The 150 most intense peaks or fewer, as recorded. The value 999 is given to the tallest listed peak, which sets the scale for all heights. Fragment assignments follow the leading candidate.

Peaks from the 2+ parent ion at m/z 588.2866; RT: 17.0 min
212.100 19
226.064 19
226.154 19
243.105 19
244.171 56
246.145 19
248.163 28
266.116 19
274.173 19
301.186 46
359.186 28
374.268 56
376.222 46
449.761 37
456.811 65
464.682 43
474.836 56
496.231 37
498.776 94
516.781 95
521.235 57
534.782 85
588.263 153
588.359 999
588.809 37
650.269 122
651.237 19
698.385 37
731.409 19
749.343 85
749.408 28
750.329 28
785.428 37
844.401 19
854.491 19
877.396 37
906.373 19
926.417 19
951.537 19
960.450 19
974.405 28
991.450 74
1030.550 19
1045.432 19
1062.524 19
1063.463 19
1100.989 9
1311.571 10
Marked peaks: 521.235 = y(5), 650.269 = y(6), 749.343 = y(7), 877.396 = y(8), 991.450 = y(9), 496.231 = y(9)++, 974.405 = y(9)-NH3
Best hit: IANQVEGSSDR
Probability correct: 99%
Mods: none; Calculated mass: 1174.5578 Da; Error: +0.7 ppm; Cleavages seen: 5 of 10; Residues the ladder does not order: I1-A2, G7-R11

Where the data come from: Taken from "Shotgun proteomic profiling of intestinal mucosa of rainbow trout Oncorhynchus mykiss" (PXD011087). The biological material was derived from Oncorhynchus mykiss. Recorded for this sample: material: posterior intestinal mucosa; treatment: mock exposure (sterile tryptic soya broth); time: 3 days post exposure; extract: FASP tryptic digest. The proteins had been digested by trypsin. The experiment used TripleTOF 5600 as its mass spectrometer.